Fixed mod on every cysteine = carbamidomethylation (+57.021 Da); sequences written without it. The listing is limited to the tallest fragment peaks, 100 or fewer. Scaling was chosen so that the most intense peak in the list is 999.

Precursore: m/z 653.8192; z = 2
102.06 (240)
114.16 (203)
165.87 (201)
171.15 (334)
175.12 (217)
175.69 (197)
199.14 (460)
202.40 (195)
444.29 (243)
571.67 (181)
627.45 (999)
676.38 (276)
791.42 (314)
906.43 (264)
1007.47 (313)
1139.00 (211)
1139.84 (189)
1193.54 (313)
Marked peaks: 175.12 y1; 444.29 y4; 676.38 y6; 906.43 y8; 1193.54 y11; 102.06 imm E
Call: LGETDDMTGLVR
P(correct): 99%
Modifications: none
Chemical formula: C53H91N15O21S
Monoisotopic mass: 1305.6235 Da
Mass error: +0.3 ppm
Explained intensity: 29%
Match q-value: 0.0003

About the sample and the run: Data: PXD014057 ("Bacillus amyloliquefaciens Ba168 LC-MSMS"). The sample was taken from Bacillus amyloliquefaciens. Sample conditions: strain: Ba168 (CGMCC 6462); material: culture supernatant proteins; medium: inorganic nitrogen medium (glucose, ammonium sulfate); time: 72 h; extract: ammonium sulfate precipitate, tryptic digest. Peptides were generated by digestion with trypsin. Analysis was carried out on Q Exactive.